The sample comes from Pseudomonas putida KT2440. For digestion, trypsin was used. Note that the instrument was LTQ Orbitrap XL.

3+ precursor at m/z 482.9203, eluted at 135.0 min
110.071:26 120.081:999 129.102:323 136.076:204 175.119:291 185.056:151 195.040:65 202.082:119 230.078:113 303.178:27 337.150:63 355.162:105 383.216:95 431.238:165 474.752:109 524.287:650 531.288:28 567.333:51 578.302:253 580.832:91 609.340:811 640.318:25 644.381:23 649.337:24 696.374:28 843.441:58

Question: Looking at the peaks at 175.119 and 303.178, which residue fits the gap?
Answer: Gap of 128.059 observed, consistent with residue mass 128.059 for glutamine (Q).

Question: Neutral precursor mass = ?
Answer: Neutral mass: 1445.739 Da; formula: (m/z − 1.00728) × 3.

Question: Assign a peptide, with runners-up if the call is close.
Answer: DNGLVRDVFQQR (high)

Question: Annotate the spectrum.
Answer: 175.119: y1, 303.178: y2, 431.238: y3, 578.302: y4, 474.752: y7^2, 524.287: y8^2, 580.832: y9^2, 609.340: y10^2, 230.078: b2, 202.082: a2, 120.081: Imm-F
Apparently also in the isolation window: SNVDRAEIAKFEALAHR (4+, m/z 482.51): 383.216: y3, 567.333: y5, 696.374: y6, 843.441: y7